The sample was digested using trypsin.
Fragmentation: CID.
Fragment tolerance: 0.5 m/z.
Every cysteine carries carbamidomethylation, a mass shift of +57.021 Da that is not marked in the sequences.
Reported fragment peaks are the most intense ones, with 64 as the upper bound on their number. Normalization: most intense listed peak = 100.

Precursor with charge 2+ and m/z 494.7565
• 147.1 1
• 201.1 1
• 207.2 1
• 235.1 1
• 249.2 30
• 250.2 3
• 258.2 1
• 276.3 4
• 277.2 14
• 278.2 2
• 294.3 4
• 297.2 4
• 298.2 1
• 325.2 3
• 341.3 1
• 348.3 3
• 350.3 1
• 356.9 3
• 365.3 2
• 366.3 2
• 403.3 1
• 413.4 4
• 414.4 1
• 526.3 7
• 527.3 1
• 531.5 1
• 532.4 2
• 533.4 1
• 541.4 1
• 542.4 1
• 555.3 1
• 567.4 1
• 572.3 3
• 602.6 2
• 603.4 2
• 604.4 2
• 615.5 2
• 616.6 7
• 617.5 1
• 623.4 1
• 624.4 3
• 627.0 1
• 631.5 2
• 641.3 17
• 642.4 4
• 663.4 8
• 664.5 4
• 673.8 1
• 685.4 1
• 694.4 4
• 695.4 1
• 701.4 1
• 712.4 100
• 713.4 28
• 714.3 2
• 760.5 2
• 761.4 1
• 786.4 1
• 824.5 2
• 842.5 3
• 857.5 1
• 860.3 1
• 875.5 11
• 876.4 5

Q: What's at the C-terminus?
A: Lysine, symbol K.

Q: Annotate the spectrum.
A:
276.3: y2 +EK
413.4: y3 +H
526.3: y4 +L
641.3: y5 +D
712.4: y6 +A
356.9: y6²⁺
875.5: y7 +Y
277.2: b2 +LY
348.3: b3 +A
842.5: b7
624.4: y5-NH3
694.4: y6-H2O
249.2: a2
414.4: y3 iso1
527.3: y4 iso1
642.4: y5 iso1
876.4: y7 iso1

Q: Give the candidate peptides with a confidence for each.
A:
1. LYADLHEK (prob. 99%)

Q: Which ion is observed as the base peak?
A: m/z 712.4 corresponds to y6, i.e. the last 6 residues (ADLHEK), charge 1+.

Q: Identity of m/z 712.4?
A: It is y6 at m/z 712.4: the last 6 residues (ADLHEK), charge 1+.

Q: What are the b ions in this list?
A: b2, b3 and b7.

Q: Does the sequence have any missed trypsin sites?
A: None were missed.